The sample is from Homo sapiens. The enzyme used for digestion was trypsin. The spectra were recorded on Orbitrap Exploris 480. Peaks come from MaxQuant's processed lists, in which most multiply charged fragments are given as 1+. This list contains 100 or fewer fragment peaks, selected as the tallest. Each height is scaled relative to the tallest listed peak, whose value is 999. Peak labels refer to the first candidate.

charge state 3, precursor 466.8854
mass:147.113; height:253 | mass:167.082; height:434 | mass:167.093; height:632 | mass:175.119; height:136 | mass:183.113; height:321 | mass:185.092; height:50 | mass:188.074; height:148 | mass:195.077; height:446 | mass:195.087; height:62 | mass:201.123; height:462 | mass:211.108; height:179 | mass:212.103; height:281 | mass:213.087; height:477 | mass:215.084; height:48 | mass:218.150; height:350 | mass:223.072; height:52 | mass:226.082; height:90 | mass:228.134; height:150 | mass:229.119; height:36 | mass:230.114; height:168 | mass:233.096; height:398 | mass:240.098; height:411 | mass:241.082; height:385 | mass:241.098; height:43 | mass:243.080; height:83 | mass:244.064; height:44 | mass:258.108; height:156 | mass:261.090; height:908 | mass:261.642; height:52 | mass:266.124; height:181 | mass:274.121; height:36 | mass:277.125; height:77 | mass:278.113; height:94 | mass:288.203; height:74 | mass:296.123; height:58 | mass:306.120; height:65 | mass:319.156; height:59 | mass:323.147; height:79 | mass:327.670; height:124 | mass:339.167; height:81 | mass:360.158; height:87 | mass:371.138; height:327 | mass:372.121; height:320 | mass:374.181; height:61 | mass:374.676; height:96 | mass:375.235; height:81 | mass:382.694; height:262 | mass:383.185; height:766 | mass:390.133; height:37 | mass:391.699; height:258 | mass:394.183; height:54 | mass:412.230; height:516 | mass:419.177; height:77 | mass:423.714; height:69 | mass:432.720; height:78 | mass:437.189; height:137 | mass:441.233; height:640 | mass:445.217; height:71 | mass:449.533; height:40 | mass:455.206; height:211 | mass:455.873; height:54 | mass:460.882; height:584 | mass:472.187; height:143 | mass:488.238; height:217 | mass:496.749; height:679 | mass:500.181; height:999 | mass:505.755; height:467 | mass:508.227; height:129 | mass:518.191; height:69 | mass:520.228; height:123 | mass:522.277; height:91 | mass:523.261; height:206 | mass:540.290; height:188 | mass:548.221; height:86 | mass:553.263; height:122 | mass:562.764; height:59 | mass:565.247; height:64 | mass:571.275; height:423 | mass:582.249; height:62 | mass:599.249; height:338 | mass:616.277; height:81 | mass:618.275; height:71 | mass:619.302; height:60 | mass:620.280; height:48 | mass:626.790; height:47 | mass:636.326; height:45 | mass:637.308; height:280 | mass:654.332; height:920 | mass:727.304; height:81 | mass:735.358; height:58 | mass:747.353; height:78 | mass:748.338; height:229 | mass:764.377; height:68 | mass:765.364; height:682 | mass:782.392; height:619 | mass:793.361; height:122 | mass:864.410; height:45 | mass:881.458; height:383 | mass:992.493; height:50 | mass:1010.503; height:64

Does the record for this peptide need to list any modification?
Yes, report carbamidomethylation on H9.

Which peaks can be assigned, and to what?
147.113	y1
218.150	y2
412.230	y3
540.290	y4
654.332	y5
327.670	y5++
782.392	y6
391.699	y6++
881.458	y7
441.233	y7++
1010.503	y8
505.755	y8++
571.275	y9++
258.108	b2
518.191	b4
201.123	y2-NH3
522.277	y4-H2O
523.261	y4-NH3
637.308	y5-NH3
319.156	y5-NH3++
765.364	y6-NH3
383.185	y6-NH3++
432.720	y7-NH3++
992.493	y8-H2O
496.749	y8-H2O++
562.764	y9-NH3++
626.790	y10-H2O++
240.098	b2-H2O
241.082	b2-NH3
371.138	b3-H2O
372.121	b3-NH3
500.181	b4-H2O
599.249	b5-H2O
727.304	b6-H2O
582.249	b9-H2O++
230.114	a2
460.882	parent-H2O+++
211.108	int EV-H2O
228.134	int VQ
229.119	int EV
233.096	int EM-CO
243.080	int EM-H2O
261.090	int EM
266.124	int H(cam)A
323.147	int QH(cam)
360.158	int MEV
390.133	int EME
394.183	int QH(cam)A
437.189	int NQH(cam)
508.227	int NQH(cam)A
565.247	int QNQH(cam)

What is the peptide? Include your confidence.
QEMEVQNQH(cam)AK (good)

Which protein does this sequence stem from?
Nibrin (NBN, O60934), residues 725 to 735.

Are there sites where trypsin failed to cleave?
The peptide contains none.

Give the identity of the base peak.
Peak at m/z 500.181, assigned b4-H2O: the first 4 residues (QEME), charge 1+ after loss of water.

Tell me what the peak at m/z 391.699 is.
The peak at m/z 391.699 is assigned to y6++, which represents the last 6 residues (QNQHAK), charge 2+.